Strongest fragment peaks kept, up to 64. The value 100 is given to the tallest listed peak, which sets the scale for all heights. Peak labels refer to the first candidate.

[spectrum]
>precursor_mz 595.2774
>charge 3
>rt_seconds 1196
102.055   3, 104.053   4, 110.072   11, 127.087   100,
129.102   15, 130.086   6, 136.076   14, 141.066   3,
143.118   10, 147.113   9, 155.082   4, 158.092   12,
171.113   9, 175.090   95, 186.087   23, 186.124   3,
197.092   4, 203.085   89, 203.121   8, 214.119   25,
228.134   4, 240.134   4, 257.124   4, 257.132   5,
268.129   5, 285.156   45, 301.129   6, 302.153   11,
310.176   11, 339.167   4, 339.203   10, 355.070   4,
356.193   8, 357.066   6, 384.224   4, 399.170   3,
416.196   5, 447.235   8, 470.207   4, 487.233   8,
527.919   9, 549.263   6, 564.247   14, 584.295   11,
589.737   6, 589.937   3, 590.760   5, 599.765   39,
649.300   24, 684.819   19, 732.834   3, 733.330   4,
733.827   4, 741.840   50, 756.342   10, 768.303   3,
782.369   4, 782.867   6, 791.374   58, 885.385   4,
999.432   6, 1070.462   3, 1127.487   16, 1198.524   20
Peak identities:
mz,ion
102.055,immonium E
104.053,immonium M
110.072,immonium H
129.102,y1-18
130.086,y1-17
136.076,immonium Y
143.118,AV-28 internal
147.113,y1
158.092,NA-28 internal
171.113,AV internal
175.090,a2
186.087,NA internal
186.124,VN-28 internal
203.085,b2
214.119,VN internal
228.134,VAG internal
285.156,VNA internal
301.129,HY internal
302.153,b3
310.176,y2
356.193,NAVA internal
384.224,VNAV internal
399.170,b4-17
416.196,b4
447.235,y3
470.207,b5-17
487.233,b5
527.919,y15^3
564.247,y10^2
584.295,y4
590.760,y11-18^2
599.765,y11^2
649.300,y12^2
684.819,y13^2
732.834,y14-18^2
733.330,y14-17^2
733.827,y14-17^2 13C
741.840,y14^2
756.342,y6
782.369,y15-18^2
782.867,y15-17^2
791.374,y15^2
885.385,y7
999.432,y8
1070.462,y9
1127.487,y10
1198.524,y11
Peptide call: AMVNAVAGANEGDHHYK [confident]
PTMs: none; Calculated monoisotopic mass: 1782.8108 Da; Precursor mass error: -0.2 ppm; Intensity explained: 81%; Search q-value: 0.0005; Protein match: Proline--tRNA ligase (proS, O31755); Stretches of unproven order: A1-M2, G12-D13

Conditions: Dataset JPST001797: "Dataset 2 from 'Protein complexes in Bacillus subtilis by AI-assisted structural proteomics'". Sample species: Bacillus subtilis subsp. subtilis str. 168. Digestion protease: trypsin. Instrument: Q Exactive HF.